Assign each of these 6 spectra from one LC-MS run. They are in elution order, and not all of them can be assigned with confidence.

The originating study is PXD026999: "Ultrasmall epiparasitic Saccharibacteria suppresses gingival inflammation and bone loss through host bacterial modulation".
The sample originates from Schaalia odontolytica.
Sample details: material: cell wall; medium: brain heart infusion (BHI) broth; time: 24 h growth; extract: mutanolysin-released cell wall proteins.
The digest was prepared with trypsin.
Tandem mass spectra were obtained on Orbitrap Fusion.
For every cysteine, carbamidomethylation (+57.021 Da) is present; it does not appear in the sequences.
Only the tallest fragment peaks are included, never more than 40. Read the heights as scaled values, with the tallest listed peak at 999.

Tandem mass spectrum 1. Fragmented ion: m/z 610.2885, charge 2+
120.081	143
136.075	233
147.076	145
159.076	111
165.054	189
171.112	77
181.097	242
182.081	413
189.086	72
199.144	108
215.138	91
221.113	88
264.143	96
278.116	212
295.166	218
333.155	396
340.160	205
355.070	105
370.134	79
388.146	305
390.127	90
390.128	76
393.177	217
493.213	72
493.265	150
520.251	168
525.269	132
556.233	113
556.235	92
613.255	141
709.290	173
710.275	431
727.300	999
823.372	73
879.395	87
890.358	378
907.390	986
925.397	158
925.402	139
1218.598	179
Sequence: TGGGDPAGNPTLY - fairly confident
PTMs: none | Specificity: one end was not made by the enzyme | Stretches of unproven order: T1-G2, G3-D5, P6-A7, P10-T11
What each peak is:
727.300 → b9
907.390 → b11-H2O
710.275 → b9-NH3
182.081 → y1
388.146 → b5
136.075 → Imm-Y
295.166 → y2
340.160 → internal PAGN
709.290 → b9-H2O
493.265 → y4
613.255 → b8
925.402 → b11
159.076 → b2
556.235 → b7
215.138 → internal TL
370.134 → b5-H2O

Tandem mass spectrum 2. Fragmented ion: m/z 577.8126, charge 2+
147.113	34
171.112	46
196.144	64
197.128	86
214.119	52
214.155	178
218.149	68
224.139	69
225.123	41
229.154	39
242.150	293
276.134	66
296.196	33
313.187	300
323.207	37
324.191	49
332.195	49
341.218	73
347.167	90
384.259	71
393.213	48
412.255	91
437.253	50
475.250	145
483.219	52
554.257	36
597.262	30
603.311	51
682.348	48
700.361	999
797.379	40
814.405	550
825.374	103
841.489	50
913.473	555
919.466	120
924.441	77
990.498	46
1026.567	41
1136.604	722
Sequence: QLVNPQGAEAK - confident
PTMs: none | Specificity: one end was not made by the enzyme | Stretches of unproven order: Q1-L2, G7-E9
What each peak is:
700.361 → y7
913.473 → y9
814.405 → y8
242.150 → b2
214.155 → a2
475.250 → y5
919.466 → b9-H2O
341.218 → b3
224.139 → b2-H2O
218.149 → y2
214.119 → internal VN
483.219 → internal PQGAE
603.311 → y6
437.253 → b4-H2O
324.191 → b3-NH3
682.348 → y7-H2O
990.498 → b10-H2O
225.123 → b2-NH3
797.379 → y8-NH3
323.207 → b3-H2O
554.257 → internal PQGAEA
147.113 → y1

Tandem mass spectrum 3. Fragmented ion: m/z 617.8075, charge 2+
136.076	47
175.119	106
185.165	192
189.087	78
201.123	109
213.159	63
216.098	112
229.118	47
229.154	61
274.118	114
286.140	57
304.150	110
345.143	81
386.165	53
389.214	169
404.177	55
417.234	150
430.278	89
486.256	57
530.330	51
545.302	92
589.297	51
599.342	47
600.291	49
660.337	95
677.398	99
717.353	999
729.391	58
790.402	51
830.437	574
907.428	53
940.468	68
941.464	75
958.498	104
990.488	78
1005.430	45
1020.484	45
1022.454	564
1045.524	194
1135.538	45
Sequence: STSQIGDDIAAR with an M+1 precursor - confident
PTMs: none | Stretches of unproven order: S1-T2, I9-A11
What each peak is:
717.353 → y7
830.437 → y8
1045.524 → y10
216.098 → internal SQ
201.123 → internal DI-CO
175.119 → y1
958.498 → y9
660.337 → y6
545.302 → y5
430.278 → y4
189.087 → b2
941.464 → y9-NH3
286.140 → internal IGD
404.177 → b4
386.165 → b4-H2O
229.118 → internal DI

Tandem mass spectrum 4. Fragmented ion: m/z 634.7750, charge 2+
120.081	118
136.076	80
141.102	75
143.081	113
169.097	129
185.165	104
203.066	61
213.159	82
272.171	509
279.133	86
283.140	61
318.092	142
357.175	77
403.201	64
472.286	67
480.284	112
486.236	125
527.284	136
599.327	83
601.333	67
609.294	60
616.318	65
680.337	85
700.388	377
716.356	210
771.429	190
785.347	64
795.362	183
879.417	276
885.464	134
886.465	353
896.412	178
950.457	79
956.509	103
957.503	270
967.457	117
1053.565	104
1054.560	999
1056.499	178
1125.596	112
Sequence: GDEATDAFESAR - fairly confident
PTMs: none | Specificity: one end was not made by the enzyme | Stretches of unproven order: G1-E3, F8-R12
What each peak is:
795.362 → y7
896.412 → y8
120.081 → Imm-F
967.457 → y9
680.337 → y6
609.294 → y5

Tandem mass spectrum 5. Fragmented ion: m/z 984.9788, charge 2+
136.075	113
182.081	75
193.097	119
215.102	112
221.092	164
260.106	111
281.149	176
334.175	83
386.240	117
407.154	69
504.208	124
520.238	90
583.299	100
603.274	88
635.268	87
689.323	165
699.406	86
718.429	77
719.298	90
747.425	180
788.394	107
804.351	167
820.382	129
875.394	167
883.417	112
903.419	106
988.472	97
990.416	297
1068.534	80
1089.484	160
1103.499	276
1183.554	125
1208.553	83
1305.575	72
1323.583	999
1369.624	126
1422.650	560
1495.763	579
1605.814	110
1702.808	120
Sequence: DVMQPDDAADLVAELPAAK - tentative
What each peak is:
1323.583 → b13-H2O
1495.763 → y15
386.240 → y4
215.102 → b2
1605.814 → y16-H2O
699.406 → y7

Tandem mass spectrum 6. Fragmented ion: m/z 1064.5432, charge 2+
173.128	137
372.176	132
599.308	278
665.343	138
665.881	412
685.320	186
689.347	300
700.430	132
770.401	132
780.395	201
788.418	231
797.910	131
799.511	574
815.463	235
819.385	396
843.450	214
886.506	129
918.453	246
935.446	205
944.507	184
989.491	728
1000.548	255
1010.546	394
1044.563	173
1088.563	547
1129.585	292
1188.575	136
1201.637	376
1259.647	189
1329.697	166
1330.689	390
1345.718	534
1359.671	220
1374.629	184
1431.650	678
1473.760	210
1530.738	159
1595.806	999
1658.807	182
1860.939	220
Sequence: ALEQGADIEIVAVNDLTDNK - fairly confident
PTMs: none | Specificity: one end was not made by the enzyme | Stretches of unproven order: A1-D7, N14-K20
What each peak is:
989.491 → y9
1088.563 → y10
819.385 → y7
1330.689 → y12
1201.637 → y11
918.453 → y8
780.395 → b8-H2O
685.320 → b7